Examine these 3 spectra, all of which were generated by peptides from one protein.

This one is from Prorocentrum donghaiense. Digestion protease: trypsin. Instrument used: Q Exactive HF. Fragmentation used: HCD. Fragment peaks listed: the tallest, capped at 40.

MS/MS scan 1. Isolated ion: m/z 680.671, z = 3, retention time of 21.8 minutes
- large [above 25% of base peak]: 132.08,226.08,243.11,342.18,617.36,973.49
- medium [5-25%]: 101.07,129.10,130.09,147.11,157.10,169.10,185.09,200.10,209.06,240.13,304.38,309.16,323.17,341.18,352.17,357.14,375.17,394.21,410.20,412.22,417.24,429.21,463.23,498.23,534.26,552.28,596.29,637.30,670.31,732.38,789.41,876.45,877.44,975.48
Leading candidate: NQVSSPGPAASAPSGDSIGAAAK
P(correct): 0.99
Other contenders: none
Fragment matches: imm(Q) (101.07); y1-H2O+ (129.10); y1-NH3+ (130.09); y1+ (147.11); SP-CO internal (157.10); PA internal (169.10); SP internal (185.09); GAA internal (200.10); b2-NH3+ (226.08); PAA internal (240.13); b2+ (243.11); PGPA internal (323.17); b3+ (342.18); PSGD internal (357.14); PGPAA internal (394.21); y5+ (417.24); b4+ (429.21); b5-H2O+ (498.23); y7+ (617.36); b7+ (670.31); y8+ (732.38); y9+ (789.41); y10+ (876.45); y11+ (973.49)

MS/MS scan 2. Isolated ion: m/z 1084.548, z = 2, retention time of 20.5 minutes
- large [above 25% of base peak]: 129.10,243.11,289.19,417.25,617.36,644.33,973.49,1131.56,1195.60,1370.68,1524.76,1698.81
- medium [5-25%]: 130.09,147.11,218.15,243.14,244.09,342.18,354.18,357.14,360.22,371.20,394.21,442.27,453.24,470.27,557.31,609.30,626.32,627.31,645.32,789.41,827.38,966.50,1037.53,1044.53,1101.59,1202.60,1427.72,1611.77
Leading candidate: KNQVSSPGPAASAPSGDSIGAAAK
P(correct): 0.99
Other contenders: none
Fragment matches: y1-H2O+ (129.10); y1-NH3+ (130.09); y1+ (147.11); y2+ (218.15); NQ internal (243.11); b2+ (243.14); y3+ (289.19); NQV internal (342.18); b3-NH3+ (354.18); PSGD internal (357.14); y4+ (360.22); b3+ (371.20); PGPAA internal (394.21); y5+ (417.25); a4+ (442.27); b4-NH3+ (453.24); b4+ (470.27); b5+ (557.31); y7+ (617.36); b6-H2O+ (626.32); b6-NH3+ (627.31); b6+ (644.33); y9+ (789.41); b10+ (966.50); y11+ (973.49); b11+ (1037.53); y12+ (1044.53); y13+ (1131.56); b13+ (1195.60); y14+ (1202.60); y16+ (1370.68); y17+ (1427.72); y18+ (1524.76); y20+ (1698.81)

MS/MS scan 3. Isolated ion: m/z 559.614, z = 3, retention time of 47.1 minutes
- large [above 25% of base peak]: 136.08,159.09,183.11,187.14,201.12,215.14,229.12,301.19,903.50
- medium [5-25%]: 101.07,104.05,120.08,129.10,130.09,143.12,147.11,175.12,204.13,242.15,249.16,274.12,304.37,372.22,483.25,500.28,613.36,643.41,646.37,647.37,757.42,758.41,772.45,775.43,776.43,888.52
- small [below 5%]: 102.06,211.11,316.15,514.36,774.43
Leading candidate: EVDWNSGIYLQAPGK
P(correct): 0.99
Other contenders: none
Fragment matches: imm(Q) (101.07); a1+ (102.06); y1-H2O+ (129.10); y1-NH3+ (130.09); imm(Y) (136.08); y1+ (147.11); imm(W) (159.09); a2+ (201.12); y2+ (204.13); b2-H2O+ (211.11); b2+ (229.12); LQ internal (242.15); y3+ (301.19); a3+ (316.15); y4+ (372.22); y5-NH3+ (483.25); y5+ (500.28); y6+ (613.36); y7+ (776.43)

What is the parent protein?
Peridinin-chlorophyll a-binding protein (PCP, A0A2U8YM09).

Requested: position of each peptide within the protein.
EVDWNSGIYLQAPGK (73-87), KNQVSSPGPAASAPSGDSIGAAAK (201-224), NQVSSPGPAASAPSGDSIGAAAK (202-224).

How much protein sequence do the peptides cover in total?
Of the 365 residues in the protein, the peptides cover 39, or 11%.